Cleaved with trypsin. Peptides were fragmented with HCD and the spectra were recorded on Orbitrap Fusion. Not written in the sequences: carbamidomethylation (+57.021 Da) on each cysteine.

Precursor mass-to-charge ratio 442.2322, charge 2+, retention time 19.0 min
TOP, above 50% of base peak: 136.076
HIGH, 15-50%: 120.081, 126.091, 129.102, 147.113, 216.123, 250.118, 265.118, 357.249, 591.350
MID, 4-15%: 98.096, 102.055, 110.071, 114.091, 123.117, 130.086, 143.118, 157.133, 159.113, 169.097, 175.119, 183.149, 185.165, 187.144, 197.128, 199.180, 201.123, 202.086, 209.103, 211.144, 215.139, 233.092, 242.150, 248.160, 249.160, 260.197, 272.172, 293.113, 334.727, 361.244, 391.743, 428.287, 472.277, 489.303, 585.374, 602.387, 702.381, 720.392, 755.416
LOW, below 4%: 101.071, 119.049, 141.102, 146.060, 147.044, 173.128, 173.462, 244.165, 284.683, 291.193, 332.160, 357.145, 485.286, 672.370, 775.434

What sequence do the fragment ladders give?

The precursor ion at m/z 442.2322 carries charge 2+, so its neutral mass is 882.450 Da.

y series, read from the C-terminus, beginning at water plus a proton (19.018):
y1 147.113: +128.095 = K
y2 260.197: +113.084 = L/I
y3 357.249: +97.052 = P
y4 428.287: +71.038 = A
y5 591.350: +163.063 = Y
y6 720.392: +129.042 = E
MH+ exceeds the last y ion by 163.07, corresponding to Y

The matched sequence, YEYAPIK, has a theoretical mass of 882.449 Da. Telling L from I takes more than these masses.

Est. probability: 99%
Matched peaks: immonium E (102.06), y1-18 (129.10), y1-17 (130.09), immonium Y (136.08), int AP-28 (141.10), y1 (147.11), int AP (169.10), int PI-28 (183.15), int PI (211.14), y2 (260.20), a2 (265.12), b2 (293.11), int YAP (332.16), y3 (357.25), y4 (428.29), y5 (591.35), y6-18 (702.38), y6 (720.39)